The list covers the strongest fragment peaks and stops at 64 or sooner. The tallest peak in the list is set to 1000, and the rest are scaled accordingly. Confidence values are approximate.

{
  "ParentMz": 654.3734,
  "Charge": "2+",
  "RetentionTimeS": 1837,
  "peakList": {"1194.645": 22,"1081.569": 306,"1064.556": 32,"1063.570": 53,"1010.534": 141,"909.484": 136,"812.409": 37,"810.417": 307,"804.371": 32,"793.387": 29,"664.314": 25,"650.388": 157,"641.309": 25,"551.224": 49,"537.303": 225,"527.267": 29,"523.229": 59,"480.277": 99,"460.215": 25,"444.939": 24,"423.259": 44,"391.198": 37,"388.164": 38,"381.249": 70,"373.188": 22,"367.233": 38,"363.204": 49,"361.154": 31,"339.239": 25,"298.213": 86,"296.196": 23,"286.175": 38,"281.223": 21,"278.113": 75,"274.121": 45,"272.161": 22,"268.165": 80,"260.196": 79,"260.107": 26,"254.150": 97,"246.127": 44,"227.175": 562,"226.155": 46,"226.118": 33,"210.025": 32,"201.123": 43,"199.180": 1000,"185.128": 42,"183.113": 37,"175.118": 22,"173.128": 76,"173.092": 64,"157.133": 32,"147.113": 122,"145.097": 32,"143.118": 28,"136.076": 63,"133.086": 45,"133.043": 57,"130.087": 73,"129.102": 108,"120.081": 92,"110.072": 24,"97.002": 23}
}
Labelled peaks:
147.113	y1
260.196	y2
423.259	y3
480.277	y4
537.303	y5
650.388	y6
810.417	y7
909.484	y8
1010.534	y9
1081.569	y10
1194.645	y11
227.175	b2
298.213	b3
129.102	y1-H2O
130.087	y1-NH3
793.387	y7-NH3
381.249	b4-H2O
199.180	a2
145.097	internal AT-CO
157.133	internal LA-CO
173.092	internal AT
173.128	internal TV-CO
183.113	internal TV-H2O
185.128	internal LA
201.123	internal TV
246.127	internal C[Carbamidomethyl]L-CO
254.150	internal ATV-H2O
260.107	internal VC[Carbamidomethyl]
268.165	internal LAT-H2O
272.161	internal ATV
274.121	internal C[Carbamidomethyl]L
278.113	internal GGY
286.175	internal LAT
361.154	internal TVC[Carbamidomethyl]
373.188	internal VC[Carbamidomethyl]L
388.164	internal C[Carbamidomethyl]LGG
391.198	internal LGGY
133.043	imm C(cam)
136.076	imm Y
Likeliest peptide: LLATVC[Carbamidomethyl]LGGYLK
Conf.: secure
Runners-up: nothing close
PTMs: carbamidomethylation on C6; Elemental formula: C60H102N14O16S; Calculated monoisotopic mass: 1306.7319 Da; Mass error: +0.3 ppm; Intensity explained: 84%; Measured neutral mass: 1306.732 Da

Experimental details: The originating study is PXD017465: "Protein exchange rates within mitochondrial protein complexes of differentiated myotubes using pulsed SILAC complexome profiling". Biological source: Mus musculus. Protein digestion was performed with trypsin. Instrument: Q Exactive; fragmentation: HCD.